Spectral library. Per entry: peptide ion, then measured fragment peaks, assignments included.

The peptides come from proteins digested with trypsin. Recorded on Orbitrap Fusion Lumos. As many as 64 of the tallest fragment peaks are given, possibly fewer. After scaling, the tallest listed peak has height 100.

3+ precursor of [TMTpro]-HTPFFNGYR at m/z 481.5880
175.1186	4	y1
207.6425	16	?
217.1332	8	?
221.6400	8	b1++
226.0819	6	?
226.8144	7	?
230.1699	5	?
240.0975	18	?
249.1609	5	?
257.1240	31	?
297.6875	7	?
303.2003	19	?
305.2139	13	cleaved tag
310.1022	4	?
311.6846	5	b3-H2O++
341.1443	4	?
344.7188	4	?
358.1714	9	?
376.2878	9	?
388.2875	3	?
395.2027	4	y3
404.2824	50	?
414.2780	8	a1
418.2975	9	?
442.2727	20	b1
450.7211	3	y7++
451.3195	22	?
475.5838	3	precursor-H2O+++
499.2932	7	?
508.3411	24	?
509.2449	9	y4
531.3821	5	?
535.3229	5	?
543.3194	7	b2
554.3290	5	?
558.3562	10	?
576.3661	3	?
604.3915	4	?
605.3935	100	?
627.3786	8	?
645.3881	16	?
656.3141	22	y5
660.4250	4	?
706.4407	15	?
740.4614	2	?
758.4723	2	?
786.3621	1	y6-NH3
788.4742	1	?
789.4886	1	?
803.3813	20	y6
805.4447	4	?
807.4550	4	?
815.4908	1	?
900.4337	16	y7
Probability: 0.99